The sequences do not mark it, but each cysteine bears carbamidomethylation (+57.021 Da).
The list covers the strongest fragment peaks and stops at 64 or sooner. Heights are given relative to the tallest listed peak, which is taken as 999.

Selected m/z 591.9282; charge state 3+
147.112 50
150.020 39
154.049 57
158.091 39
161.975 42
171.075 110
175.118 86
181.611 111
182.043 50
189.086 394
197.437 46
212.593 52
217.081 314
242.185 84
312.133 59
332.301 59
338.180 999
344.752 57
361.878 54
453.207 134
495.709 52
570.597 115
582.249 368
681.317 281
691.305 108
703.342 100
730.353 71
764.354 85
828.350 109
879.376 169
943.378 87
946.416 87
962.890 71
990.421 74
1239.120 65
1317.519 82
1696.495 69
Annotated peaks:
158.091,y1-NH3
175.118,y1
189.086,a2
217.081,b2
242.185,int(LK)
338.180,y2
453.207,y3
570.597,parent-CH4SO 3+
582.249,y4
681.317,y5
703.342,b6
764.354,y6-CH4SO
828.350,y6
879.376,y7-CH4SO
943.378,y7
946.416,b8
Best candidate: SELKNMQDM(+15.99)VEDYR
Est. probability: 0.99
Other contenders: nothing close
Species: Homo sapiens
Termini: one end was not made by the enzyme
Stretches of unproven order: S1-E2, L3-M6

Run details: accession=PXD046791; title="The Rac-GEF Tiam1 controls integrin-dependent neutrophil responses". The sample under study is from Mus musculus. The study asks how the Rac-GEF Tiam1 controls neutrophil adhesion, migration and effector responses. Proteins binding nucleotide-free GST-Rac1-G15A were pulled down from fMLP-stimulated wild type and Tiam1 knockout mouse neutrophils and identified by mass spectrometry. The enzyme used for digestion was trypsin. Instrument: Orbitrap Fusion Lumos; fragmentation: HCD.